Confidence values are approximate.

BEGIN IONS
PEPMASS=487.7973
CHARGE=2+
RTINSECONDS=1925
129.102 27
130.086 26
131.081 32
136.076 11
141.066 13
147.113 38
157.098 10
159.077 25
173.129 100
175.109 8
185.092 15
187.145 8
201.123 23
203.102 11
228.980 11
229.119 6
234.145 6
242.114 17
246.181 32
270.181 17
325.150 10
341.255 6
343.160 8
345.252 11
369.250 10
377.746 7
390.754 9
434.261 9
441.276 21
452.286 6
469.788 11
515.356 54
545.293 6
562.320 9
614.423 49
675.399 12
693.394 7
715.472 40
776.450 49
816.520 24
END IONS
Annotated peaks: 515.356 = y5, 614.423 = y6, 715.472 = y7, 147.113 = y1, 246.181 = y2, 131.081 = a2, 129.102 = y1-H2O, 130.086 = y1-NH3, 159.077 = b2, 816.520 = y8, 242.114 = b3-H2O, 270.181 = internal-VGL, 185.092 = internal-TT-H2O, 141.066 = b2-H2O, 345.252 = y3, 203.102 = internal-TT, 369.250 = internal-VGLV, 157.098 = internal-VG, 175.109 = internal-TT-CO, 343.160 = b4-H2O
Possible sequences: {"GTTTVGLVVK": "very strong, 99%"}
Formula: C43H79N11O14 | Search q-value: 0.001 | Observed mass: 973.580 Da | Residues the ladder does not order: G1-T2, G6-L7
Probable second peptide in the scan: TVTLQSLSK (2+), giving 201.123 = b2, 234.145 = y2, 434.261 = y4, 562.320 = y5, 675.399 = y6, 776.450 = y7

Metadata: Sample details: organism: Metallosphaera javensis; material: whole cells; treatment: none (host monoculture). Digestion was done with trypsin. Mass spectrometer Orbitrap Exploris 480, fragmentation HCD.